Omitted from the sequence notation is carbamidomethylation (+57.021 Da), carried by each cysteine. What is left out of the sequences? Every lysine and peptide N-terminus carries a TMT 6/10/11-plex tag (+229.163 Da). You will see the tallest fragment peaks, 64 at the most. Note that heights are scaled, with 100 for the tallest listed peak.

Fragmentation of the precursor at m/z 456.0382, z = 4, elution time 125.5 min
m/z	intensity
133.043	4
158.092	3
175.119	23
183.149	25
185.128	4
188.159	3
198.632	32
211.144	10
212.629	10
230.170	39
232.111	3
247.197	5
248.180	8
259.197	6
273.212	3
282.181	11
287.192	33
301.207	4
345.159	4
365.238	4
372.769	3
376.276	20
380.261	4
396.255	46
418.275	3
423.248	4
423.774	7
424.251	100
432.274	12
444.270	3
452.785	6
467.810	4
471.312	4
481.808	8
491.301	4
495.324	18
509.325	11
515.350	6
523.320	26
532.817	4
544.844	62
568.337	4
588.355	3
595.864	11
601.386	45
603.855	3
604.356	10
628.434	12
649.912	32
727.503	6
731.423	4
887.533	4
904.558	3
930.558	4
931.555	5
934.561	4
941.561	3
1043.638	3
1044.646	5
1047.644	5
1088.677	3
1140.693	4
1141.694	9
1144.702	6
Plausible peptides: {"GHVPLALCVLRK": 0.99}
Modified residues: only the fixed ones
Formula: C77[13C]8H147N21[15N]2O18S
Precursor mass error: +0.7 ppm
Bond coverage: 9 of 11
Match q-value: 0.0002
Species: Homo sapiens
Observed mass: 1820.124 Da
Annotated peaks:
immonium C(cam) 133.043
int(PL-CO) 183.149
int(LA) 185.128
int(PL) 211.144
b2^2+ 212.629
whole tag 230.170
a1 259.197
int(PLA) 282.181
b1 287.192
int(ALC) 345.159
y4^2+ 372.769
y1 376.276
a2 396.255
b2 424.251
y5-NH3^2+ 444.270
y5^2+ 452.785
a3 495.324
y6^2+ 509.325
y2-NH3 515.350
b3 523.320
y7^2+ 544.844
y8^2+ 601.386
y3-NH3 628.434
y9^2+ 649.912
y4-NH3 727.503
y5-NH3 887.533
y5 904.558
y7 1088.677

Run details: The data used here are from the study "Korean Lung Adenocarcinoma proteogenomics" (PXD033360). The biological material was derived from Homo sapiens. Experimental condition: material: lung tissue; clinical group: never-smoker lung adenocarcinoma without EGFR or ALK alteration; extract: tryptic peptides, high-pH reversed-phase fraction, global proteome; fraction: 4. The protease used was trypsin. Peptides were fragmented with HCD and the spectra were recorded on Q Exactive.